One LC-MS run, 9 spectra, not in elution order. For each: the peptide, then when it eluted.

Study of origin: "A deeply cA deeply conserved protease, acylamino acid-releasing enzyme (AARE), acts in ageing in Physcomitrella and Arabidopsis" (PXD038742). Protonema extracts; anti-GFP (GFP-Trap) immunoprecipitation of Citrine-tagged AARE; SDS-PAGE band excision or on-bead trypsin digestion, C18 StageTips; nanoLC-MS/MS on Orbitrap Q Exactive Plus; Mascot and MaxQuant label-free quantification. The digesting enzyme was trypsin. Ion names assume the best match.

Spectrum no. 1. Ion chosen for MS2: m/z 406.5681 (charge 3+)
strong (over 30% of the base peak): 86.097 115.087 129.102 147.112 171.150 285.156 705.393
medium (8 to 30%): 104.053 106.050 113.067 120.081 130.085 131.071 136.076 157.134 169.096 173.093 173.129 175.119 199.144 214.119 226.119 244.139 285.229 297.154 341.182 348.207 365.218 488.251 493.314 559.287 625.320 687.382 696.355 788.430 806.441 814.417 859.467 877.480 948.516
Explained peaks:
mz,ion
171.150,a2
705.393,y6
129.102,y1-H2O
147.112,y1
806.441,y7
199.144,b2
214.119,internal AAA
130.085,y1-NH3
173.093,internal AT
341.182,internal PDK
559.287,internal PDKFA
493.314,y4
120.081,F immonium
488.251,internal PDKF
948.516,y9
877.480,y8
859.467,y8-H2O
365.218,y3
687.382,y6-H2O
788.430,y7-H2O
Candidate: VVAAATPDKFAK
Reliability: firm, 99%
Elution time: 29.2 minutes

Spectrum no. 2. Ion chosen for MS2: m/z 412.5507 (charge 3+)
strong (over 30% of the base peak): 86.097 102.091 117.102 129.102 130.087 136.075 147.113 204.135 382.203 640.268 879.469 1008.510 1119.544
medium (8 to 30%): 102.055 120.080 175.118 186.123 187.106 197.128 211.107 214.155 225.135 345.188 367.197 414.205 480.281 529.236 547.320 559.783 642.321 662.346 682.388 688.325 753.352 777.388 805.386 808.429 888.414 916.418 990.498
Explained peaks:
mz,ion
136.075,Y immonium
129.102,y1-H2O
1119.544,y10-NH3
204.135,y2
1008.510,y9
879.469,y8
130.087,y1-NH3
147.113,y1
86.097,L/I immonium
186.123,y2-H2O
367.197,y3
990.498,y9-H2O
559.783,y10-H2O++
211.107,b2-NH3
187.106,y2-NH3
102.055,E immonium
808.429,y7
480.281,y4
Candidate: VQEAGRDLYGK
Reliability: firm, 99%
Elution time: 26.4 minutes

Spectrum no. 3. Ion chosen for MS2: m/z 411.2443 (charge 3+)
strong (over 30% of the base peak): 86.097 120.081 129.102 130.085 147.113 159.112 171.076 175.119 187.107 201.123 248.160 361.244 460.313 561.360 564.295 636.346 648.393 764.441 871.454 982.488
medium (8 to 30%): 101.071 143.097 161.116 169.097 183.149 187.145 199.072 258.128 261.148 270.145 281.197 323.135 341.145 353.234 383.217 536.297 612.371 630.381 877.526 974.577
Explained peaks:
mz,ion
159.112,a2
86.097,L/I immonium
636.346,y6
764.441,y7
175.119,y1
187.107,b2
169.097,b2-H2O
974.577,y9
877.526,y8
Candidate: SVAPIKAGYVAR
Reliability: firm, 99%
Elution time: 30.5 minutes

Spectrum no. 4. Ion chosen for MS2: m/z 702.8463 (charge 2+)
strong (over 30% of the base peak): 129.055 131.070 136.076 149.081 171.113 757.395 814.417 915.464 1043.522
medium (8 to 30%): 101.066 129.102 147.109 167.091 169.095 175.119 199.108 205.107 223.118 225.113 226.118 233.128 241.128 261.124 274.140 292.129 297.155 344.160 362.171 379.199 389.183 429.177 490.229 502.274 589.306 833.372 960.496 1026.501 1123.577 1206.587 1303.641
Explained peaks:
mz,ion
915.464,y10
814.417,y9
136.076,Y immonium
757.395,y8
1043.522,y11
171.113,a2
1206.587,y12
175.119,y1
199.108,b2
490.229,b4
1026.501,y11-NH3
389.183,internal PYQ
589.306,y6
362.171,b3
226.118,internal GPA
233.128,internal PY-CO
261.124,internal PY
379.199,y8++
344.160,b3-H2O
1303.641,y13
502.274,y5
292.129,internal YQ
Candidate: TPYQTGPASGGVNR
Reliability: firm, 99%
Elution time: 27.2 minutes

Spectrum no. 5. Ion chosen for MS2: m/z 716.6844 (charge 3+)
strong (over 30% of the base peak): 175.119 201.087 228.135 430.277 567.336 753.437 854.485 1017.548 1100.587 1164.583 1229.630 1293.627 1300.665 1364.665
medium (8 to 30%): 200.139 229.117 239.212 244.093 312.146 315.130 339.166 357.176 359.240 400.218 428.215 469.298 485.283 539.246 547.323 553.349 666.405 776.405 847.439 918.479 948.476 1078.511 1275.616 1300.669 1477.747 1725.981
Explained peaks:
mz,ion
1017.548,y9
854.485,y8
1364.665,y12
567.336,y5
753.437,y7
1293.627,y11
1229.630,y11-CH4SO
1164.583,y10
228.135,b3
1100.587,y10-CH4SO
1300.665,y12-CH4SO
430.277,y4
175.119,y1
201.087,internal EA
357.176,b4
359.240,y3
666.405,y6
244.093,internal EN
315.130,internal AEN
1275.616,y11-H2O
200.139,a3
428.215,b5
539.246,b6-H2O
339.166,b4-H2O
1477.747,y13
400.218,a5
229.117,internal VE
Candidate: AGVEAENLAEM[Oxidation]YTSVHAAIR
Reliability: firm, 99%
Elution time: 39.5 minutes

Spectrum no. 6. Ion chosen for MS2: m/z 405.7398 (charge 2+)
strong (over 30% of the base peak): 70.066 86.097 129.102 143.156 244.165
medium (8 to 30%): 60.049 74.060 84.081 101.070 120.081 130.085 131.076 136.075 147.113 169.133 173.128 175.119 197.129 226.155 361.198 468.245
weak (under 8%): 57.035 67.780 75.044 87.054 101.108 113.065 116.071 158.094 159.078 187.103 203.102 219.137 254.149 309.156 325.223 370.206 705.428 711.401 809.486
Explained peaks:
mz,ion
244.165,y2
70.066,P immonium
129.102,y1-H2O
468.245,internal PVGVD
84.081,K-NH3 immonium
169.133,a2
197.129,b2
147.113,y1
226.155,y2-H2O
130.085,y1-NH3
254.149,internal PVG
711.401,y7
101.108,K immonium
Candidate: VPVGVDPK
Reliability: firm, 98%
Elution time: 27.5 minutes

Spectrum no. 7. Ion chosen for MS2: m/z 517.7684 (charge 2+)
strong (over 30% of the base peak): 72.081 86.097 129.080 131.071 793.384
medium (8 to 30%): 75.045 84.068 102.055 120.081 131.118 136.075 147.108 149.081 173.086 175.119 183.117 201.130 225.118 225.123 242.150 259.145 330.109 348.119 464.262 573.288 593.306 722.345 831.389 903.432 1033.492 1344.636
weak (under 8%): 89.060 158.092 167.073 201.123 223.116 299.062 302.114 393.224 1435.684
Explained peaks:
mz,ion
86.097,L/I immonium
793.384,y7
175.119,y1
242.150,b2
464.262,y4
593.306,y5
102.055,E immonium
225.123,b2-NH3
120.081,F immonium
903.432,y8-H2O
722.345,y6
158.092,y1-NH3
393.224,y3
Candidate: LQAEEAAFR
Reliability: firm, 99%
Elution time: 30.7 minutes

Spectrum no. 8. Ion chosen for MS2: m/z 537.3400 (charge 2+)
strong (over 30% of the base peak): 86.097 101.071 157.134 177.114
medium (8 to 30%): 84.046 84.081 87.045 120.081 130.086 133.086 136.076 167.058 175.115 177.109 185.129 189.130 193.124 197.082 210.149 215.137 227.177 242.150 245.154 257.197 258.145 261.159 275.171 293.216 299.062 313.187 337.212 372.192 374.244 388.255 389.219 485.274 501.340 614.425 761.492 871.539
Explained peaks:
mz,ion
86.097,L/I immonium
157.134,a2
101.071,Q immonium
84.046,Q-NH3 immonium
258.145,y2-NH3
388.255,y3
761.492,y6
185.129,b2
501.340,y4
227.177,internal IL
120.081,F immonium
275.171,y2
374.244,internal FIL
614.425,y5
242.150,internal LQ
84.081,K-NH3 immonium
313.187,b3
261.159,internal FI
389.219,internal LQF
130.086,y1-NH3
Candidate: ALQFILLQK
Reliability: firm, 99%
Elution time: 42.8 minutes

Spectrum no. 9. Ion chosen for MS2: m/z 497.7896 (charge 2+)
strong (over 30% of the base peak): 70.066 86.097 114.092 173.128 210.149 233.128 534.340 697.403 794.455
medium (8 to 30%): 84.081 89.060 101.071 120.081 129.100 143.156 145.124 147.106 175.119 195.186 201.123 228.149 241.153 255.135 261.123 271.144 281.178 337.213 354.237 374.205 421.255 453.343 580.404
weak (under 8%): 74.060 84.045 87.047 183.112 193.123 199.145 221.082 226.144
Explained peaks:
mz,ion
173.128,a2
70.066,P immonium
794.455,y6
86.097,L/I immonium
534.340,y4
233.128,internal PY-CO
697.403,y5
261.123,internal PY
120.081,F immonium
421.255,y3
175.119,y1
201.123,b2
374.205,internal PYL
183.112,b2-H2O
74.060,a1
Candidate: TVPYLFVR
Reliability: firm, 99%
Elution time: 40.6 minutes